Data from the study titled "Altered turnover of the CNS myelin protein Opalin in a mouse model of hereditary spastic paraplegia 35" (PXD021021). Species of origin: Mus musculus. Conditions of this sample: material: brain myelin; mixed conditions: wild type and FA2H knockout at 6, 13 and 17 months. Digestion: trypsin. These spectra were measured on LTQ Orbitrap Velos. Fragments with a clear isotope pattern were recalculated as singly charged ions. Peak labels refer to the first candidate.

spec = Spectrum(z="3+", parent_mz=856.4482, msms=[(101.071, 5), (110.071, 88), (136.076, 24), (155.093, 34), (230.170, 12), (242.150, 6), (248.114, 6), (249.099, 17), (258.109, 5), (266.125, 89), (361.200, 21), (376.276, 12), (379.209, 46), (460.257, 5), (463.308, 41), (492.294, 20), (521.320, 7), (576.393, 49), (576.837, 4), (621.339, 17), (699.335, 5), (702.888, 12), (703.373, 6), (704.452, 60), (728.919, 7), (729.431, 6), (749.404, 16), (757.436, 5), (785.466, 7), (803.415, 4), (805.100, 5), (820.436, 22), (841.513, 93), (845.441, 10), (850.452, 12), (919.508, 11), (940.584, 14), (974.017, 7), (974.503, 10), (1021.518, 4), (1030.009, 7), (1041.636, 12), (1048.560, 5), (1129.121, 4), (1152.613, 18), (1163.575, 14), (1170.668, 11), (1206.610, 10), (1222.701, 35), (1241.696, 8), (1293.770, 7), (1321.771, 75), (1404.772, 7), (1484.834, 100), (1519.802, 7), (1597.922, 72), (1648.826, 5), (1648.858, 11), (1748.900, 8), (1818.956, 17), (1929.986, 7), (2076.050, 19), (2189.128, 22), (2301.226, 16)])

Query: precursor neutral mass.
2566.323 Da, from (m/z − 1.00728) × 3.

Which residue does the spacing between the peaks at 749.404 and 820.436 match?
Gap of 71.032 observed, consistent with residue mass 71.037 for alanine (A).

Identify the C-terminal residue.
Lysine, K.

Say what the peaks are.
101.07 is Q immonium; 110.07 is H immonium; 136.08 is Y immonium; 230.17 is cleaved tag; 242.15 is internal-QI; 248.11 is b2-H2O; 249.10 is b2-NH3; 258.11 is internal-EQ; 266.13 is b2; 361.20 is b3-H2O; 376.28 is y1; 379.21 is b3; 460.26 is b8++; 463.31 is y2; 492.29 is b4; 521.32 is y7++; 576.39 is y3; 576.84 is y8-H2O++; 621.34 is b5; 699.34 is b12++; 702.89 is y10++; 704.45 is y4; 749.40 is b6; 803.42 is b7-NH3; 820.44 is b7; 841.51 is y5; 850.45 is p-H2O+++; 919.51 is b8; 940.58 is y6; 974.02 is y15++; 1030.01 is y16-NH3++; 1041.64 is y7; 1048.56 is b9; 1163.58 is b10; 1170.67 is y8; 1241.70 is y9; 1404.77 is y10; 1519.80 is y11; 1648.83 is y12; 1818.96 is y14; 1929.99 is y15-NH3; 2076.05 is y16; 2189.13 is y17

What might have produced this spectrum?
HQILEQAVEDYAETVHQLSK(tmt)
How sure: high
Lower-ranked matches: -

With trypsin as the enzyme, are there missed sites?
None.